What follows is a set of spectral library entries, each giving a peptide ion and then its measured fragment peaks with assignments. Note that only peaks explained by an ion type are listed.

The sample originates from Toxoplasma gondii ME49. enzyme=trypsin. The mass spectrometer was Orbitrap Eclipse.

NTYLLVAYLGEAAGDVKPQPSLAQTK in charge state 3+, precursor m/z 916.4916
129.102	176	y1-H2O
136.075	867	Imm-Y
188.103	218	a2
216.098	489	b2
248.160	172	y2
277.155	239	int YL
351.167	164	a3
361.151	309	b3-H2O
379.161	712	b3
447.257	223	y4
492.245	452	b4
605.323	253	b5
744.425	521	y7
848.947	326	y17^2+
905.485	164	y18^2+
969.537	999	y9
987.019	208	y19^2+
1022.542	289	y20^2+
1072.073	158	y21^2+
1097.634	218	y10
1098.635	230	y10 13C
1196.700	295	y11
1197.701	377	y11 13C
1368.753	277	y13
1369.754	422	y13 13C
1510.827	179	y15
1511.828	272	y15 13C
1696.896	156	y17
1697.889	271	y17 13C
Match probability: 99%

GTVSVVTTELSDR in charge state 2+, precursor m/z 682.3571
159.077	29	b2
159.113	34	int VS-CO
175.119	127	y1
187.107	61	int VS
240.135	136	b3-H2O
258.146	30	b3
268.166	44	int VSV-H2O
286.176	32	int VSV
327.167	195	b4-H2O
345.178	55	b4
377.179	44	y3
426.236	122	b5-H2O
444.247	30	b5
490.263	89	y4
525.305	33	b6-H2O
619.304	67	y5
720.355	195	y6
821.402	674	y7
902.459	52	y8-H2O
920.471	999	y8
1019.538	290	y9
1106.572	440	y10
Match probability: 99%

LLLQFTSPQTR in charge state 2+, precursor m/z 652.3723
101.071	34	Imm-Q
120.081	54	Imm-F
175.119	86	y1
199.180	307	a2
226.118	35	int PQ
227.175	394	b2
242.150	203	int LQ
340.260	58	b3
355.235	51	int LLQ
389.219	39	int LQF
473.743	146	y8-H2O^2+
484.255	47	y4-NH3
501.279	192	y4
588.312	234	y5
689.359	537	y6
818.419	61	y7-H2O
836.428	999	y7
946.483	57	y8-H2O
947.461	155	y8-NH3
964.485	613	y8
1060.551	43	y9-NH3
1077.569	360	y9
Match probability: 99%

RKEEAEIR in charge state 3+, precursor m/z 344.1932
84.044	456	Imm-E-H2O
84.080	426	Imm-K-NH3
86.096	999	Imm-L/I
102.055	394	Imm-E
112.086	149	Imm-R-NH3
158.092	201	y1-NH3
175.119	613	y1
268.177	144	b2-NH3
285.206	172	b2
288.204	763	y2
386.257	153	a3
396.235	149	b3-H2O
399.235	204	y3-H2O
417.248	367	y3
488.286	487	y4
599.318	138	y5-H2O
Match probability: 99%